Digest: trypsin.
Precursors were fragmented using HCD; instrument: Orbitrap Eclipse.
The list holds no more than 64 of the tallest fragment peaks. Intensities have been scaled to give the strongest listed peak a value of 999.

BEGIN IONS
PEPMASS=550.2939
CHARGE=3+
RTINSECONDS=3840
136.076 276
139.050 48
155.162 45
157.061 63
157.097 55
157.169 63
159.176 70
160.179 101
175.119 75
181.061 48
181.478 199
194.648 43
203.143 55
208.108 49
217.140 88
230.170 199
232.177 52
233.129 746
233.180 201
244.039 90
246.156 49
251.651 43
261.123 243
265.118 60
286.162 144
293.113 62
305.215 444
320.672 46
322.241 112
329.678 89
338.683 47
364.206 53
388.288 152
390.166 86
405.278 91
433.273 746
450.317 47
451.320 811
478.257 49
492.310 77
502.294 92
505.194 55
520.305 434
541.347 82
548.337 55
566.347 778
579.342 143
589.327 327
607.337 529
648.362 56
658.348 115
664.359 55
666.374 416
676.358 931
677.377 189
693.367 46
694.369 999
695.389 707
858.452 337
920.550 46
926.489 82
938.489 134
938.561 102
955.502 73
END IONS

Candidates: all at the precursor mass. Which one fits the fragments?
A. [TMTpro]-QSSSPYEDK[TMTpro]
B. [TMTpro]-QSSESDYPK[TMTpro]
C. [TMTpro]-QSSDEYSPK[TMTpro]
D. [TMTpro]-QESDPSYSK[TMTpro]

Pick A, [TMTpro]-QSSSPYEDK[TMTpro]. Per candidate, the matched b and y ions number 10 for A, 4 for B, 4 for C and 2 for D.

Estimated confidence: secure
Peak labels:
immonium Y	136.08
PY-28 internal	233.13
PY internal	261.12
YE-28 internal	265.12
YE internal	293.11
intact tag	305.22
PYE internal	390.17
a1	405.28
b1	433.27
y1	451.32
y5(2+)	478.26
a2	492.31
b2-18	502.29
PYED internal	505.19
b2	520.31
y2-18	548.34
y2	566.35
a3	579.34
b3-18	589.33
b3	607.34
a4	666.37
b4-18	676.36
y3-18	677.38
b4	694.37
y3	695.39
y4	858.45
y5	955.50